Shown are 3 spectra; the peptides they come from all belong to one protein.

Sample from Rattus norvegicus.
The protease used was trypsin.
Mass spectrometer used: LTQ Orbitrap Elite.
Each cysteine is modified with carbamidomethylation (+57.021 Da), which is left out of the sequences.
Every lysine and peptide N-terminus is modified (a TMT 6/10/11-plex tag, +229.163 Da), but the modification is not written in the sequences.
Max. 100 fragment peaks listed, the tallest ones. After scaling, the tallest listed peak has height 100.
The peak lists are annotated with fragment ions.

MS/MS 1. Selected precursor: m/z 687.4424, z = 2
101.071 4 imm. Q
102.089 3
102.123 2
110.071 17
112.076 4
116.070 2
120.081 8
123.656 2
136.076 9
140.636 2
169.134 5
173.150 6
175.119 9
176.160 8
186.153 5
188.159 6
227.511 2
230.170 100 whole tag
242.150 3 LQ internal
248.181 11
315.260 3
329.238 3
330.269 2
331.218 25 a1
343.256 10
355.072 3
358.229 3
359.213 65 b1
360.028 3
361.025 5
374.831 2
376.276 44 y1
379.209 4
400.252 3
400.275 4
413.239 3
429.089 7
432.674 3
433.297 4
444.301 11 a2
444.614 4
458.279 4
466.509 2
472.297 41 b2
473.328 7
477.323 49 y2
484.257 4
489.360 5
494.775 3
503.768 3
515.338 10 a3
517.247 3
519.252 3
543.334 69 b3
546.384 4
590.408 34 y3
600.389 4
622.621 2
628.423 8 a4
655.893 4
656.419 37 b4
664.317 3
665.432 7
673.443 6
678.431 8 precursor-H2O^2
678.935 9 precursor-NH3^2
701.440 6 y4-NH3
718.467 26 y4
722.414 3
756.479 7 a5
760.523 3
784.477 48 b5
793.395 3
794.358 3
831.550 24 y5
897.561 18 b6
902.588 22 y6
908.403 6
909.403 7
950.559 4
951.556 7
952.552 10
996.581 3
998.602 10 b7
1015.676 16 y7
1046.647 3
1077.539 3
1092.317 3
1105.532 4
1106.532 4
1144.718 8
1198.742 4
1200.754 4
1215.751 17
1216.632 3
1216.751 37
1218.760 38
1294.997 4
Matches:
1. ELALQITK	secure

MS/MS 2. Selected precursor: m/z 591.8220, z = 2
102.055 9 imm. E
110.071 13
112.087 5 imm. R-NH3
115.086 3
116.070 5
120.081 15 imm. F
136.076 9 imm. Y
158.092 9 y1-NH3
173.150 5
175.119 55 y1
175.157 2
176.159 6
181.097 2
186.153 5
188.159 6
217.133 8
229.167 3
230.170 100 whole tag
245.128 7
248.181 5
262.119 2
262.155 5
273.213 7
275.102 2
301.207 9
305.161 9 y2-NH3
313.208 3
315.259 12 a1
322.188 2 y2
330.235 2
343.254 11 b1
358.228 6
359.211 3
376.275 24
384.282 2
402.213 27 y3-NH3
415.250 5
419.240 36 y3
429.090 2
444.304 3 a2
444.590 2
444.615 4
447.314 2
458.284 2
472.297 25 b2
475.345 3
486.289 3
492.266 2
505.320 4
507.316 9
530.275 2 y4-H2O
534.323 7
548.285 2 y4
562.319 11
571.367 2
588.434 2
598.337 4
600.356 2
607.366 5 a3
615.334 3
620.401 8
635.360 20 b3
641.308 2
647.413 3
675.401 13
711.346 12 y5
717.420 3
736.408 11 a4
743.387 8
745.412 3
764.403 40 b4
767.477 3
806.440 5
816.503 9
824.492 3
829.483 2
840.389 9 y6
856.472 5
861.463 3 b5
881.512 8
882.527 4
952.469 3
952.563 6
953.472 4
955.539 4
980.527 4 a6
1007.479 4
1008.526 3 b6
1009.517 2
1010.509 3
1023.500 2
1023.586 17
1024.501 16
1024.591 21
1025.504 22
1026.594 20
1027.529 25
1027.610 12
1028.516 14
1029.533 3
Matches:
1. IEYEPFR	secure

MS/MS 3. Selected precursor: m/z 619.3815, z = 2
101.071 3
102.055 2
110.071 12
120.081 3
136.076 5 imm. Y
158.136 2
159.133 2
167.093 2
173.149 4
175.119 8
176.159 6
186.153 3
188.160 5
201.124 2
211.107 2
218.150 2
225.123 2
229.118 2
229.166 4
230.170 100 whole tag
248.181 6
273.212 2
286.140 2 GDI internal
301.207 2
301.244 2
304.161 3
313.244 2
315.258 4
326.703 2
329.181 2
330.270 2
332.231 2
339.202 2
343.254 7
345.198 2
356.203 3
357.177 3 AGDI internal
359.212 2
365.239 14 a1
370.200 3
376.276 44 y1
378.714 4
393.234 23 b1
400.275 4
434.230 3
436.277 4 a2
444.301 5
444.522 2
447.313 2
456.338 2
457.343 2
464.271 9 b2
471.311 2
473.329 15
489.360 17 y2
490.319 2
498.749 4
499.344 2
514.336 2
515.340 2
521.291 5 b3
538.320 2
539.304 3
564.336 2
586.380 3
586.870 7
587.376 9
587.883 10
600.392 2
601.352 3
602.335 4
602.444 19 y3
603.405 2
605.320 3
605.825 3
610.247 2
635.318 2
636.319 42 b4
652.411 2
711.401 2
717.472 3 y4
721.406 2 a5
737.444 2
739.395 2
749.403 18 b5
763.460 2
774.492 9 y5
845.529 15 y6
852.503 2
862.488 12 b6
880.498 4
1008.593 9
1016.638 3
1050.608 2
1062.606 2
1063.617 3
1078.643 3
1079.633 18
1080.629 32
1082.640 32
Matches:
1. YAGDIIK	secure

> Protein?
Probable ATP-dependent RNA helicase DDX46 (Ddx46, Q62780).

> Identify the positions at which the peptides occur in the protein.
IEYEPFR (326-332), ELALQITK (456-463), YAGDIIK (730-736).

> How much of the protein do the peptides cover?
22 of 1032 amino acid residues (2%).